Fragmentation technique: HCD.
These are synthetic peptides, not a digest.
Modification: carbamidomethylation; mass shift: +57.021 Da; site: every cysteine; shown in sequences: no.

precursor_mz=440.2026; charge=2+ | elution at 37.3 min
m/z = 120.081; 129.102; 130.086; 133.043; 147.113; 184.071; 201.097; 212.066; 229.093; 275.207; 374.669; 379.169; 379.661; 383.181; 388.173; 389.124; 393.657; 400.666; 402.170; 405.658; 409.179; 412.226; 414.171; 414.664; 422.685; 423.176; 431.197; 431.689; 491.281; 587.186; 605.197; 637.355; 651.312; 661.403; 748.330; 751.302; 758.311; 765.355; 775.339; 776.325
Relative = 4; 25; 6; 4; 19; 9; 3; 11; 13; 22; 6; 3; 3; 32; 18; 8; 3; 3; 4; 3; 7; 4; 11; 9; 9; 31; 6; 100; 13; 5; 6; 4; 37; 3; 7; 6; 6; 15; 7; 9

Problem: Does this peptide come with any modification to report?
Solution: No, nothing to report.

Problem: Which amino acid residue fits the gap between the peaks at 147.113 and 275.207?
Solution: gap=128.094; residue=lysine (K); residue mass=128.095

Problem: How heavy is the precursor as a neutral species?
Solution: The neutral mass is 878.391 Da, from (m/z − 1.00728) × 2.

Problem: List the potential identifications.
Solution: NNCSEKK
Estimated probability: 98%

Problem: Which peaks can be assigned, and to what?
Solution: y1-H2O 129.10, y1-NH3 130.09, imm. C(cam) 133.04, y1 147.11, a2 201.10, b2-NH3 212.07, b2 229.09, y2 275.21, y6-NH3^2 374.67, y6^2 383.18, b3 389.12, p-H2O^2 431.20, p-NH3^2 431.69, y4 491.28, b5-H2O 587.19, b5 605.20, y5 651.31, y6-NH3 748.33, y6 765.36

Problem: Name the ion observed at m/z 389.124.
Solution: m/z 389.124, ion b3, the first 3 residues (NNC), charge 1+.